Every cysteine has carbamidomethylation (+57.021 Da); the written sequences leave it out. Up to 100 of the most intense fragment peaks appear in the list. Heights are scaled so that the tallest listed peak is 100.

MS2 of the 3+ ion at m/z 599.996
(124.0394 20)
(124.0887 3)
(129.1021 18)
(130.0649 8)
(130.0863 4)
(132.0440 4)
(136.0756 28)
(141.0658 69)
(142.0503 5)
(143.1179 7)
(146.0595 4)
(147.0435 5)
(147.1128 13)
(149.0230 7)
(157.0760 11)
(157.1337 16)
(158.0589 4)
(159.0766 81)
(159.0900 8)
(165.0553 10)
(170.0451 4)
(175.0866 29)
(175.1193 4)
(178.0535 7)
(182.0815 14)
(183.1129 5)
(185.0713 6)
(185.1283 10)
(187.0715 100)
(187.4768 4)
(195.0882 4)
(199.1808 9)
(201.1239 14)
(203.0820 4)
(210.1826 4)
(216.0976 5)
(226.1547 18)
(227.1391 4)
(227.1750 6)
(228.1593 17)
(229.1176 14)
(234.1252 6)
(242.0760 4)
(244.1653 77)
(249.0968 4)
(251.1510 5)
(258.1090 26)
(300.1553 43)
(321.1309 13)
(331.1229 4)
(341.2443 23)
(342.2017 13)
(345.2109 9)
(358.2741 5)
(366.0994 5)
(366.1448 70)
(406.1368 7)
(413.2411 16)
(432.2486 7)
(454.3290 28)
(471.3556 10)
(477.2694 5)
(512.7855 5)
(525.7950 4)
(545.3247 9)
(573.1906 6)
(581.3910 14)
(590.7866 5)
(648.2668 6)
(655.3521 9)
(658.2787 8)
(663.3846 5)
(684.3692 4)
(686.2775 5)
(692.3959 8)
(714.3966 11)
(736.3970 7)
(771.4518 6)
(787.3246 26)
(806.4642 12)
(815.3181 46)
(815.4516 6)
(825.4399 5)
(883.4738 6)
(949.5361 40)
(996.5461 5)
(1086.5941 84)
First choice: GEALDLLHGSLFLSTPK (confidence 99%)
Elemental formula: C82H132N20O25; Monoisotopic mass: 1796.9672 Da; Intensity explained: 45%; Cleavages seen: 11 of 16; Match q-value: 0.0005; Protein's organism: Mus musculus; Observed mass: 1796.966 Da
What each peak is:
129.1021 y1-H2O+
130.0863 y1-NH3+
147.1128 y1+
159.0766 a2+
187.0715 b2+
226.1547 y2-H2O+
227.1391 y2-NH3+
244.1653 y2+
258.1090 b3+
300.1553 int. ALD
342.2017 int. LDL
345.2109 y3+
413.2411 int. ALDL
432.2486 y4+
545.3247 y5+
692.3959 y6+
714.3966 y13++
806.4642 y15++
949.5361 y9+
1086.5941 y10+

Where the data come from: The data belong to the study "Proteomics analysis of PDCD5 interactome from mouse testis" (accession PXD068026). The sample derives from Mus musculus. Cleaved with trypsin. Instrument = Q Exactive Plus. Fragment peaks have been charge-reduced to 1+ wherever their charge could be determined.